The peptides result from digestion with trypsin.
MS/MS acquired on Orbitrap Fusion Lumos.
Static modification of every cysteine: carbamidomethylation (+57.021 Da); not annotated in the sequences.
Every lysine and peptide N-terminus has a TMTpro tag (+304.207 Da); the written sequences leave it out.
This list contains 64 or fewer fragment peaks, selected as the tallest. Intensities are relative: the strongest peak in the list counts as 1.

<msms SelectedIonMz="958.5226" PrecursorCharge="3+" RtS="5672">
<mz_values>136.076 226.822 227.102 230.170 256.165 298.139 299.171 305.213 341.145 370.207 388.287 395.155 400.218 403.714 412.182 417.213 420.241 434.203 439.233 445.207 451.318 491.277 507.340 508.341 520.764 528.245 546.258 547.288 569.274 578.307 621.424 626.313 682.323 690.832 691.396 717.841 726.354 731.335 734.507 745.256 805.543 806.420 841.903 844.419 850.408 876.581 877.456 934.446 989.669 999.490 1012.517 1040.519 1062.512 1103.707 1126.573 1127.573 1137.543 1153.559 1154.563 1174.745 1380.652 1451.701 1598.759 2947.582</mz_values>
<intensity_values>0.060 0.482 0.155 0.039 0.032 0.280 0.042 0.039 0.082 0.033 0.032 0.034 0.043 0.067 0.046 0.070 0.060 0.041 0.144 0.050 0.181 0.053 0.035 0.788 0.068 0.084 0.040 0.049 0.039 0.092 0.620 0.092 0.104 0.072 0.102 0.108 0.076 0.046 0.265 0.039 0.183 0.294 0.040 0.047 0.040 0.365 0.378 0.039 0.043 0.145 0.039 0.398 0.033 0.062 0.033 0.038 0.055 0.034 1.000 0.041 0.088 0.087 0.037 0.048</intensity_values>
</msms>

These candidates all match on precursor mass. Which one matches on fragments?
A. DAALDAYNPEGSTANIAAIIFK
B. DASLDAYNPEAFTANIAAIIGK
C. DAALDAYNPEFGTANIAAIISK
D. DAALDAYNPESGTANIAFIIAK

Answer: B (DASLDAYNPEAFTANIAAIIGK). Totals of matched b and y ions: 3 for A, 20 for B, 3 for C and 4 for D.

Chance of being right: 99%
Annotation:
* 136.076 = Imm-Y
* 227.102 = int PE
* 256.165 = int IAA
* 298.139 = int PEA
* 299.171 = int ANI
* 305.213 = cleaved tag
* 341.145 = int NPE
* 370.207 = int ANIA
* 400.218 = int TANI
* 412.182 = int NPEA
* 420.241 = b1
* 434.203 = int FTAN
* 445.207 = int PEAF
* 451.318 = y1
* 491.277 = b2
* 508.341 = y2
* 546.258 = int PEAFT
* 578.307 = b3
* 621.424 = y3
* 691.396 = b4
* 734.507 = y4
* 805.543 = y5
* 806.420 = b5
* 876.581 = y6
* 877.456 = b6
* 989.669 = y7
* 1040.519 = b7
* 1103.707 = y8
* 1126.573 = a8
* 1127.573 = a8 iso1
* 1137.543 = b8-NH3
* 1154.563 = b8
* 1174.745 = y9
* 1380.652 = b10
* 1451.701 = b11
* 1598.759 = b12